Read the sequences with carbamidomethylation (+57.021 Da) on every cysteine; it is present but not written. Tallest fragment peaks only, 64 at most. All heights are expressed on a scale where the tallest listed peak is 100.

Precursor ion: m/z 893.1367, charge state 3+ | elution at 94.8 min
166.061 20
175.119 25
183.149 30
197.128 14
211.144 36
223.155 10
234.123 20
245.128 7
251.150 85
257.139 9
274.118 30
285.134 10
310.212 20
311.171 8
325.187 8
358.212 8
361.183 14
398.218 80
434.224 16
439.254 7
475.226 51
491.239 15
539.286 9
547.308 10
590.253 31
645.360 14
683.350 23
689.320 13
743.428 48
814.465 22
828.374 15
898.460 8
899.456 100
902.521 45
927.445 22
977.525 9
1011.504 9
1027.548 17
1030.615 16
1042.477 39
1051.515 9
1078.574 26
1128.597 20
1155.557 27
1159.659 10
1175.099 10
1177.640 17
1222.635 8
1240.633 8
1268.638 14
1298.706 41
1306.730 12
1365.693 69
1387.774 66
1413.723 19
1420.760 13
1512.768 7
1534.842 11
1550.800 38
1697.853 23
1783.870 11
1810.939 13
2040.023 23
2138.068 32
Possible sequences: {"ITNPIVNDLFHDGLTKPLVN[Deamidated]NADR": "highly likely", "ITNPIVNDLFHDGLTKPLVNN[Deamidated]ADR": "less likely"}
Mods: deamidation on N20; Matched intensity: 39%; Source protein: Amine oxidase domain-containing protein (g.27989, A0A1B6H337); Location: 146-169; Residues the ladder does not order: I1-N3, P4-V6, N7-D8, G13-L14, P17-L18, A22-D23
Peaks accounted for, taking the likeliest candidate:
- 175.119: y1
- 197.128: b2-H2O
- 310.212: internal PIV
- 311.171: b3-H2O
- 325.187: internal NPI
- 361.183: y3
- 398.218: internal LFH
- 475.226: y4
- 590.253: y5
- 689.320: y6
- 899.456: y8
- 1011.504: y18-H2O^2
- 1027.548: y9
- 1128.597: y10
- 1175.099: y21^2
- 1298.706: y12
- 1413.723: y13
- 1550.800: y14
- 1697.853: y15
- 1810.939: y16
- 2040.023: y18

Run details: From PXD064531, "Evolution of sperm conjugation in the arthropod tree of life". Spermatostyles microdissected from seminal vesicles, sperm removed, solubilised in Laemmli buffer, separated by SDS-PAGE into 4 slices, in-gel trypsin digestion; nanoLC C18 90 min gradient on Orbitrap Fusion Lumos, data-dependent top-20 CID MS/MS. Sample conditions: organism: Cuerna striata; material: spermatostyles (pooled from several males); extract: SDS-PAGE gel slice, in-gel tryptic digest; fraction: gel slice 3. Protease used: trypsin. Instrument for these spectra: Orbitrap Fusion Lumos.